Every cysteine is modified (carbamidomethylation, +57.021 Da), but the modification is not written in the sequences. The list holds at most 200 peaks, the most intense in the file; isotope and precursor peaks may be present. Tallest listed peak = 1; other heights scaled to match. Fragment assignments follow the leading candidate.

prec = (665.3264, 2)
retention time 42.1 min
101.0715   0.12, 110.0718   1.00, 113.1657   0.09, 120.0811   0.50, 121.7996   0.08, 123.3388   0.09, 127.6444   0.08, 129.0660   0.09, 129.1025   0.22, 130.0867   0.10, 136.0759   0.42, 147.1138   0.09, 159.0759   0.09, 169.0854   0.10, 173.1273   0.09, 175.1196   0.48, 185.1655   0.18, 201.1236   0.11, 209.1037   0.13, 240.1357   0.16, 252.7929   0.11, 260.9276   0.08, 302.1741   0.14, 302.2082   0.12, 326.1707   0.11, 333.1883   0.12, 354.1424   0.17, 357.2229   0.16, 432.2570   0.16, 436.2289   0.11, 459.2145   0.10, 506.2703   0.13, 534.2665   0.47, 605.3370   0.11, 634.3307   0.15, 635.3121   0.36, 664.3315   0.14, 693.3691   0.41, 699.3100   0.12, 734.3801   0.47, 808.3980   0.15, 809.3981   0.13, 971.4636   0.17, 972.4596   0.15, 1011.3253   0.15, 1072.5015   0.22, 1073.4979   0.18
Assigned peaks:
* 120.0811 = imm(F)
* 136.0759 = imm(Y)
* 159.0759 = b(2)
* 175.1196 = y(1)
* 240.1357 = b(3)-H2O
* 302.1741 = int. TVT
* 333.1883 = y(3)
* 432.2570 = y(4)
* 693.3691 = y(6)
* 808.3980 = y(7)
* 809.3981 = y(7) iso1
* 971.4636 = y(8)
* 972.4596 = y(8) iso1
* 1072.5015 = y(9)
* 1073.4979 = y(9) iso1
Candidates, best first: {"GTVTYDNFVASR": 0.99}
Formula: C58H88N16O20 | Theoretical neutral mass: 1328.6361 Da | Precursor error: +1.6 ppm | Matched intensity: 38% | Protein match: Flavin reductase like domain-containing protein (PTTT1_LOCUS15504, A0A8J9TA12) | Measured neutral mass: 1328.638 Da

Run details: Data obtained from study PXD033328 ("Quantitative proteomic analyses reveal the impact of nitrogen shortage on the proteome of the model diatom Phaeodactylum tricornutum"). Derived from Phaeodactylum tricornutum. Conditions of this sample: strain: Pt1 CCMP2561; material: cells; time: 7 days. Cleaved with trypsin. Instrument: Q Exactive HF, HCD.